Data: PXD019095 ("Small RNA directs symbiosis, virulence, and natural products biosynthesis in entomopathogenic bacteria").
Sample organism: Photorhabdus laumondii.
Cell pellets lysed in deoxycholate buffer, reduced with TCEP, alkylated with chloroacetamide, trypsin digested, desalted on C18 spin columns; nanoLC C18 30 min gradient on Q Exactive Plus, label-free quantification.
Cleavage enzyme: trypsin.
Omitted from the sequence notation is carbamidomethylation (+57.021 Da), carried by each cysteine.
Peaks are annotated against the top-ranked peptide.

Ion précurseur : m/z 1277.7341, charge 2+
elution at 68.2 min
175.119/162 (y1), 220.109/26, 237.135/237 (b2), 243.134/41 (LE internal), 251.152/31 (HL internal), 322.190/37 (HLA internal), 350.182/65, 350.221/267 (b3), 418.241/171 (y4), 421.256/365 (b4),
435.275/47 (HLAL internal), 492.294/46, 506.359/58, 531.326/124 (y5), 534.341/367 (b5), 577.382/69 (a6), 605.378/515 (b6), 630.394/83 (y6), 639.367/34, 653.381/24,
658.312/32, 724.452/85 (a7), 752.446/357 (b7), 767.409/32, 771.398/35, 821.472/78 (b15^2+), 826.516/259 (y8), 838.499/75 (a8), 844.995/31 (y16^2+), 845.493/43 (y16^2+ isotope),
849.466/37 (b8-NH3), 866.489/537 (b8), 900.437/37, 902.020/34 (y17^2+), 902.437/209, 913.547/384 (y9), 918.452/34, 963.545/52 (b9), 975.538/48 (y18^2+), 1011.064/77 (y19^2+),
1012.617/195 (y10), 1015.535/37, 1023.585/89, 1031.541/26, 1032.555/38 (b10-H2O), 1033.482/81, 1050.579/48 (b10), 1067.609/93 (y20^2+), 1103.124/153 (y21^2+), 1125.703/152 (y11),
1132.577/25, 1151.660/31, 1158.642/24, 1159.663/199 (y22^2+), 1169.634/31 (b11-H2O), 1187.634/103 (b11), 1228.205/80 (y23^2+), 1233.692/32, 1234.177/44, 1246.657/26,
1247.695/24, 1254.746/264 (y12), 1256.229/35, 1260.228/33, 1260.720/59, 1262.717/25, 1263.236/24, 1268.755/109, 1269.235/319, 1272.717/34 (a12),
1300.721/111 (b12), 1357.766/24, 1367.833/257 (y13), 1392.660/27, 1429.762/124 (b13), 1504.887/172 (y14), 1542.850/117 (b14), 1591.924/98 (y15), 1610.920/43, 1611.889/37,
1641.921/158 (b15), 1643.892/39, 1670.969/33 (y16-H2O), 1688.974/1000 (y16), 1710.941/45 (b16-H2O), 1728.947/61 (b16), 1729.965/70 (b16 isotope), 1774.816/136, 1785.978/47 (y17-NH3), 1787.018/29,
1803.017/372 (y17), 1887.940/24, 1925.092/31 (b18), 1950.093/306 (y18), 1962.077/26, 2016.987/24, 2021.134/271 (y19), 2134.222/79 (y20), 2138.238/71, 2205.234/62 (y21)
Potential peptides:
1) VHLALAFNPSHLEIVSPVVIGSVR | 99%
Molecular formula: C118H192N32O31 | Calculated mass: 2553.4431 Da | Precursor error: +4.1 ppm | Matched intensity: 81% | Backbone bonds with an ion: 20 of 23 | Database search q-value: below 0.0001 | Source protein: 2-oxoglutarate dehydrogenase E1 component (sucA, A0A6L9JM94) | Protein's organism: Photorhabdus laumondii | Neutral mass: 2553.454 Da